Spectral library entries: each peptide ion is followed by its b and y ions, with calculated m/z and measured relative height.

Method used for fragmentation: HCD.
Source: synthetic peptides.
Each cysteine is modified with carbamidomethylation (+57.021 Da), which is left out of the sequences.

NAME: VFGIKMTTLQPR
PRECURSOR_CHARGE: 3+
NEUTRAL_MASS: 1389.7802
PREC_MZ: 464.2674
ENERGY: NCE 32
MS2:
mz:136.589 int:10 y2 2+
mz:175.119 int:150 y1
mz:247.144 int:140 b2
mz:257.161 int:10 y4 2+
mz:272.172 int:340 y2
mz:273.176 int:40 b5 2+
mz:304.166 int:60 b3
mz:400.230 int:280 y3
mz:487.776 int:460 y8 2+
mz:513.314 int:290 y4
mz:544.318 int:30 y9 2+
mz:560.315 int:20 b10 2+
mz:572.829 int:220 y10 2+
mz:614.362 int:330 y5
mz:646.363 int:490 y11 2+
mz:676.385 int:20 b6
mz:715.410 int:779 y6
mz:777.433 int:20 b7
mz:846.450 int:999 y7
mz:878.480 int:20 b8
mz:974.545 int:260 y8
mz:1087.629 int:10 y9
//

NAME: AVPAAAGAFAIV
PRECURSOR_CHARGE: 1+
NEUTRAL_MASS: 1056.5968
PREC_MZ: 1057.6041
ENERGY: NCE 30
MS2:
mz:231.170 int:46 y2
mz:268.166 int:344 b3
mz:339.203 int:344 b4
mz:410.240 int:482 b5
mz:481.277 int:436 b6
mz:538.298 int:632 b7
mz:609.336 int:999 b8
mz:756.404 int:735 b9
mz:827.441 int:815 b10
mz:887.499 int:299 y10
mz:940.525 int:115 b11
//

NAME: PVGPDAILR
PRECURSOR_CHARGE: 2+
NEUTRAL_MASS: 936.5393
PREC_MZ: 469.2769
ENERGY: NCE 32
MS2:
mz:175.119 int:90 y1
mz:197.128 int:140 b2
mz:254.150 int:60 b3
mz:288.203 int:20 y2
mz:342.706 int:60 y6 2+
mz:371.216 int:20 y7 2+
mz:401.287 int:20 y3
mz:472.324 int:160 y4
mz:587.351 int:60 y5
mz:684.404 int:130 y6
mz:741.425 int:999 y7
mz:840.494 int:280 y8
//

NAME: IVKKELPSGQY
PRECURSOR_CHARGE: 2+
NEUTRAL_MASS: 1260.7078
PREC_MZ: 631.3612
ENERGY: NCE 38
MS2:
mz:182.081 int:840 y1
mz:213.160 int:363 b2
mz:310.140 int:170 y2
mz:341.255 int:45 b3
mz:367.161 int:68 y3
mz:454.193 int:45 y4
mz:469.350 int:114 b4
mz:540.824 int:57 b10 2+
mz:551.246 int:999 y5
mz:574.819 int:68 y10 2+
mz:598.392 int:693 b5
mz:664.330 int:193 y6
mz:711.476 int:704 b6
mz:895.561 int:91 b8
mz:921.468 int:261 y8
mz:952.583 int:182 b9
mz:1049.563 int:500 y9
mz:1080.641 int:91 b10
mz:1148.631 int:114 y10
//

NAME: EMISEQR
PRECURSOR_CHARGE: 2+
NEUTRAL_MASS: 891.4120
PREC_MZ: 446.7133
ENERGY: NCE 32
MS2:
mz:175.119 int:130 y1
mz:261.090 int:110 b2
mz:303.178 int:270 y2
mz:432.220 int:110 y3
mz:519.252 int:999 y4
mz:632.336 int:559 y5
//